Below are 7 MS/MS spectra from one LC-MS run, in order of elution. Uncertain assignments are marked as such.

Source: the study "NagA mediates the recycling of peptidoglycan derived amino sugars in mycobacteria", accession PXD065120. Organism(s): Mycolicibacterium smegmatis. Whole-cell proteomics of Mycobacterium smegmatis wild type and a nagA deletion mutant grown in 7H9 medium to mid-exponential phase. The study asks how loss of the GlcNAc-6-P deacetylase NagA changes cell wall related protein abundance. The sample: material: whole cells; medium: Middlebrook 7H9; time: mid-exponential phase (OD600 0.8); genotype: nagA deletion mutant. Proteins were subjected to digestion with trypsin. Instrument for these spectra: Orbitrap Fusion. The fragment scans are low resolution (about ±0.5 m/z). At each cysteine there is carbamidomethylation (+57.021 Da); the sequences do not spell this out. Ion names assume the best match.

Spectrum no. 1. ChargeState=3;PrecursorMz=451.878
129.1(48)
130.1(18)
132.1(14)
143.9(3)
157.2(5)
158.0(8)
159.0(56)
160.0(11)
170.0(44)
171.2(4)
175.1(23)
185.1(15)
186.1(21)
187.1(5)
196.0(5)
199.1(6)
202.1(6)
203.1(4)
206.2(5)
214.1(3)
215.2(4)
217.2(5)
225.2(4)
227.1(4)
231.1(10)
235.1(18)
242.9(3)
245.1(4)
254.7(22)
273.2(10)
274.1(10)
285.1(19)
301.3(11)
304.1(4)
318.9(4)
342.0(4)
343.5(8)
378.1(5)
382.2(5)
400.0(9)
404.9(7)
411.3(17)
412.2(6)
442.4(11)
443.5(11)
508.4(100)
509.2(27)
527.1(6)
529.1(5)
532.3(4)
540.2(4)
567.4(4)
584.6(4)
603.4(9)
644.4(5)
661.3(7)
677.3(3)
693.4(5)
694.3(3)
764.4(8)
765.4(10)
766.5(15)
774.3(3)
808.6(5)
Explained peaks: 175.1 (y1 +R) | 411.3 (y3 +HV) | 508.4 (y4 +P) | 254.7 (y4++) | 318.9 (y5++ +K) | 693.4 (y6 +G) | 808.6 (y7 +D) | 404.9 (y7++) | 661.3 (b5) | 158.0 (y1-NH3) | 159.0 (W immonium) | 412.2 (y3 isotope) | 509.2 (y4 isotope)
Best hit: WDDEDGKPHVR, probability 0.99

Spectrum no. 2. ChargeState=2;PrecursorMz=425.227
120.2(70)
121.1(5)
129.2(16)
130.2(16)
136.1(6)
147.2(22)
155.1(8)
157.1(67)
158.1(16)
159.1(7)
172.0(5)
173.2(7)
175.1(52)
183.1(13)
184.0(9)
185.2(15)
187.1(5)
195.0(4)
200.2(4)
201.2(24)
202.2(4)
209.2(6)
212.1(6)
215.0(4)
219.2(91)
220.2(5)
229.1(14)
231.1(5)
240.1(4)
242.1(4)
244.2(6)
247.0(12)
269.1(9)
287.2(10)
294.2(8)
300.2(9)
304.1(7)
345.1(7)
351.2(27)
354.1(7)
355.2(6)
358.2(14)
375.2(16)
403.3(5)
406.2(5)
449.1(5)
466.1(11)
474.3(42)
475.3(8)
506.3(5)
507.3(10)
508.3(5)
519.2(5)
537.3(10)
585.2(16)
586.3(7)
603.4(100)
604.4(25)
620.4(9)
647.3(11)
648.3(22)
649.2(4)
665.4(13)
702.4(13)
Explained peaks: 175.1 (y1 +R) | 304.1 (y2 +E) | 375.2 (y3 +A) | 474.3 (y4 +V) | 603.4 (y5 +E) | 702.4 (y6 +V) | 247.0 (b2 +FV) | 475.3 (b4 +EV) | 157.1 (y1-H2O) | 287.2 (y2-NH3) | 229.1 (b2-H2O) | 219.2 (a2) | 647.3 (a6) | 358.2 (b3-H2O or y3-NH3) | 604.4 (y5 isotope)
Best hit: FVEVAER, probability 0.99

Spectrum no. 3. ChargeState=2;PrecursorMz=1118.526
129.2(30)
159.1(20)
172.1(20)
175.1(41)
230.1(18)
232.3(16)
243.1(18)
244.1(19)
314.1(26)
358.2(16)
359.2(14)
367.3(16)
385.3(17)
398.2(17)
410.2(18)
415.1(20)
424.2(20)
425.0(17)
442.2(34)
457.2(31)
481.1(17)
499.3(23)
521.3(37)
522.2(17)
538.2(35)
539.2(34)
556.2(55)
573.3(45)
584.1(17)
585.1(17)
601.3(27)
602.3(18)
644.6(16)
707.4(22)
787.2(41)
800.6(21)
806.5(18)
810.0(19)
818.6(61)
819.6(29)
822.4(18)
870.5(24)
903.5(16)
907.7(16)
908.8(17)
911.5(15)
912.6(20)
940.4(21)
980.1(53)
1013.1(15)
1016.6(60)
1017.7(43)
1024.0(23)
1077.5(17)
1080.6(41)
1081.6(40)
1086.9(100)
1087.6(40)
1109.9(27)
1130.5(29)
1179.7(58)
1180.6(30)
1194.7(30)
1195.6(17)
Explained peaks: 175.1 (y1 +R) | 521.3 (y4 +AM[Oxidation]K) | 707.4 (y6 +AD) | 870.5 (y7 +Y) | 1080.6 (y9 +PL) | 1194.7 (y10 +N) | 818.6 (y14++) | 911.5 (y15++ +W) | 172.1 (b2 +GN) | 243.1 (b3 +A) | 358.2 (b4 +D) | 415.1 (b5 +G) | 601.3 (b6 +W) | 398.2 (b5-NH3) | 573.3 (a6) | 159.1 (W immonium) | 522.2 (y4 isotope) | 1195.6 (y10 isotope)
Best hit: GNADGWPDTKNPLYADAM[Oxidation]KR, probability 0.99

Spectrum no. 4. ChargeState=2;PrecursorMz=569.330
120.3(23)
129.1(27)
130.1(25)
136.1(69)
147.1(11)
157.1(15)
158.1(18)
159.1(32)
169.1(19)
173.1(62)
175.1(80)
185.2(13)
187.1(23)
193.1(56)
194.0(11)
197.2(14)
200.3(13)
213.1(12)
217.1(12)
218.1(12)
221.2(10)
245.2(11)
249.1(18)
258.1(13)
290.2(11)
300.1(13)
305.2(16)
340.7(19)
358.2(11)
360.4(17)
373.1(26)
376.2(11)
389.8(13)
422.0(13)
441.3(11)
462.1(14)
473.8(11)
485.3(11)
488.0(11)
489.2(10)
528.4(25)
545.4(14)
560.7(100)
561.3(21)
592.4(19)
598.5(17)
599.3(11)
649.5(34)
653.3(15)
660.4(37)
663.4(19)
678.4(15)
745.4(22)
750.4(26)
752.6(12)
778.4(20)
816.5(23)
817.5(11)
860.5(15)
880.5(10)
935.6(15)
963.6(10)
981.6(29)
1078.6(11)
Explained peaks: 175.1 (y1 +R) | 653.3 (y5) | 752.6 (y6 +V) | 880.5 (y7 +Q) | 981.6 (y8 +T) | 258.1 (b2 +RT) | 485.3 (b4 +QV) | 598.5 (b5 +L) | 745.4 (b6 +F) | 816.5 (b7 +A) | 963.6 (b8 +F) | 157.1 (y1-H2O) | 158.1 (y1-NH3) | 305.2 (y2-NH3) | 376.2 (y3-NH3) | 129.1 (a1) | 358.2 (a3) | 560.7 (precursor-H2O++) | 120.3 (F immonium) | 817.5 (b7 isotope)
Best hit: RTQVLFAFR, probability 0.99

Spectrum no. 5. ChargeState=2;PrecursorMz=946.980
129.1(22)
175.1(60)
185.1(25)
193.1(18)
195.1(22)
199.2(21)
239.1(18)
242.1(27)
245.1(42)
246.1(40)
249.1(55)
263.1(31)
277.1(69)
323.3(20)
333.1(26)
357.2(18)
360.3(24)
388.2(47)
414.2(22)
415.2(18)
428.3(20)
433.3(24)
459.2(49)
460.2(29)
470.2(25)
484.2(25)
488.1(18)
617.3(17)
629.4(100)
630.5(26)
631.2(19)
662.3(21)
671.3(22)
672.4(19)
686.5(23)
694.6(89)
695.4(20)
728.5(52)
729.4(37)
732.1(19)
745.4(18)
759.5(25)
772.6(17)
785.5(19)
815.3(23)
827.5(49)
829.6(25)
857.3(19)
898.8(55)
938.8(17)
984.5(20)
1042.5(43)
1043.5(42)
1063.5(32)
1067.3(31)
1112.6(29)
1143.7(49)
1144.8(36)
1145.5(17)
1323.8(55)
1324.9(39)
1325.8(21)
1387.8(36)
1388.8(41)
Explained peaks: 175.1 (y1 +R) | 388.2 (y4 +AAA) | 459.2 (y5 +A) | 629.4 (y7 +GL) | 728.5 (y8 +V) | 827.5 (y9 +V) | 414.2 (y9++) | 1042.5 (y11 +SQ) | 1143.7 (y12 +T) | 1387.8 (y14 +PM[Oxidation]) | 694.6 (y14++) | 277.1 (b2 +FE) | 249.1 (a2) | 630.5 (y7 isotope) | 1144.8 (y12 isotope)
Best hit: FEAGTPM[Oxidation]TSQVVGLAAAAR, probability 0.99

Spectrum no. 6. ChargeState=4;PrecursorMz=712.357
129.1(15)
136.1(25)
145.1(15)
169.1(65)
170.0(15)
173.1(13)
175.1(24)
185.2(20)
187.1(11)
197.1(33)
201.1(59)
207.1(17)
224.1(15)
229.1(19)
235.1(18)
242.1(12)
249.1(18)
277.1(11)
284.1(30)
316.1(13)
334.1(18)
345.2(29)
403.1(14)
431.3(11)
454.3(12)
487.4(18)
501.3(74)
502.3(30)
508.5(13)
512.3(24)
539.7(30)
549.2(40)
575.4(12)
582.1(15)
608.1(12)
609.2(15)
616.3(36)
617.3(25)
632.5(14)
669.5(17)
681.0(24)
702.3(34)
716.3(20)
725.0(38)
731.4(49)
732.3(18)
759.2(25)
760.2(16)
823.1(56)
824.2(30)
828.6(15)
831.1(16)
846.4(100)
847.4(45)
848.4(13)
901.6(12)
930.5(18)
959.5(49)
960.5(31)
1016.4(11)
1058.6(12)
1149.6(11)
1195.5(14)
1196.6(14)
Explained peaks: 175.1 (y1 +R) | 345.2 (y3 +AV) | 173.1 (y3++) | 501.3 (y5 +GV) | 616.3 (y6 +D) | 731.4 (y7 +D) | 846.4 (y8 +D) | 959.5 (y9 +L) | 1058.6 (y10 +V) | 725.0 (y21+++) | 145.1 (b2 +GS) | 242.1 (b3 +P) | 575.4 (b6 +VSF) | 831.1 (b17++) | 224.1 (b3-H2O) | 502.3 (y5 isotope) | 732.3 (y7 isotope) | 847.4 (y8 isotope) | 960.5 (y9 isotope)
Best hit: GSPVSFVVDGVHAHDVGQVLDDDGVAVR, probability 0.99

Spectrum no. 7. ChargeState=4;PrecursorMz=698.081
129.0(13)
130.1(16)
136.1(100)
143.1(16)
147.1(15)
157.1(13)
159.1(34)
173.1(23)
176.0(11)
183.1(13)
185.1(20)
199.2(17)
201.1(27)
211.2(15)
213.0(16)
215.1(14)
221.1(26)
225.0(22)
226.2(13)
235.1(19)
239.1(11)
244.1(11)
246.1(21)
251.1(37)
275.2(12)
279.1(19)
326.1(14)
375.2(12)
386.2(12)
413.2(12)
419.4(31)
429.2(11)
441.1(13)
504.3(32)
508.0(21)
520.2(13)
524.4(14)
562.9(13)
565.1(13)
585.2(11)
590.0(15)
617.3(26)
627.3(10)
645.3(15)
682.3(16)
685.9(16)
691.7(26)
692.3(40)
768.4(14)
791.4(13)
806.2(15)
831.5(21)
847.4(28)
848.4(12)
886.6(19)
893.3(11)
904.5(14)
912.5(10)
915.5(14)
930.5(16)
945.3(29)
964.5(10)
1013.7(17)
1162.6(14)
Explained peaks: 375.2 (y3 +EAR) | 504.3 (y4 +E) | 831.5 (y7 +TIL) | 1162.6 (y10 +TMV) | 685.9 (y12++ +HA) | 1013.7 (y17++) | 912.5 (y8-H2O) | 246.1 (y2 or a2) | 617.3 (y5 or b5) | 930.5 (y8 or b15++) | 136.1 (Y immonium) | 159.1 (W immonium)
Best hit: WSDIDM[Oxidation]YQHINHATMVTILEEAR, probability 0.80; else WSDIDMYQHINHATM[Oxidation]VTILEEAR, probability 0.10
Positional isomers that this scan does not fully resolve.